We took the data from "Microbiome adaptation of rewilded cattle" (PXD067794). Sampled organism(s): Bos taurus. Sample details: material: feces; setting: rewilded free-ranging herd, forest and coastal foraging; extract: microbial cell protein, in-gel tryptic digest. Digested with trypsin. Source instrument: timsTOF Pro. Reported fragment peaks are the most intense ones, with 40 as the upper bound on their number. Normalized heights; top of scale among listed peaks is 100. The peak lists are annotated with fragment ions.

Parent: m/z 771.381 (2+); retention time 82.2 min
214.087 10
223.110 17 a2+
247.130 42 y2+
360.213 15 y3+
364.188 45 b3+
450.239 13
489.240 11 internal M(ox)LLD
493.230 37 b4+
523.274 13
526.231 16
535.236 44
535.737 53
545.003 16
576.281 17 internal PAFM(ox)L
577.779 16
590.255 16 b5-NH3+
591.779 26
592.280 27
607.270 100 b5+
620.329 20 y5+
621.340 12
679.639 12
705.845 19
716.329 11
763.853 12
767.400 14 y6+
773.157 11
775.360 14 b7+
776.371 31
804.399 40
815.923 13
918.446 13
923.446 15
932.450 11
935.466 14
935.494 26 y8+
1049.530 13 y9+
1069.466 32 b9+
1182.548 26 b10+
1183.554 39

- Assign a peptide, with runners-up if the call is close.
  - SYLENPAFM(ox)LLDL	very high, 99%

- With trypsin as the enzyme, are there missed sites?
  Zero missed sites.

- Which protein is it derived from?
  Lipoamide acyltransferase component of branched-chain alpha-keto acid dehydrogenase complex, mitochondrial (DBT, P11181), residues 469 to 481.

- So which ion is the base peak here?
  Ion b5+ is the peak at m/z 607.270: the first 5 residues (SYLEN), charge 1+.